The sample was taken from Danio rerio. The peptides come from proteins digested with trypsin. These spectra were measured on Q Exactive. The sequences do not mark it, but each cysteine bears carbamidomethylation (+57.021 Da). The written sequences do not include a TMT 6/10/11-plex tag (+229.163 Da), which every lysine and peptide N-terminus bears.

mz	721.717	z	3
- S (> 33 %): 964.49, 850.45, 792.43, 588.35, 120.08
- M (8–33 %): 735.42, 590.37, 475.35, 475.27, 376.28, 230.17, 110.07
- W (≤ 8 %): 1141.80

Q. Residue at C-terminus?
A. Lysine (K)

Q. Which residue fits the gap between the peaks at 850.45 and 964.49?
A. Measured gap 114.04 versus residue mass 114.04: a match to asparagine (N).

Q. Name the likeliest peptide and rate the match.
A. SGTIFDNFFISDDVK - 99%

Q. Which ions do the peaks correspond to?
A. imm. F (120.08), tag ion (230.17), y1+ (376.28), b3+ (475.27), y2+ (475.35), b4+ (588.35), y3+ (590.37), b5+ (735.42), y5+ (792.43), b6+ (850.45), b7+ (964.49)

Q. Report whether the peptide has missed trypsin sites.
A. None.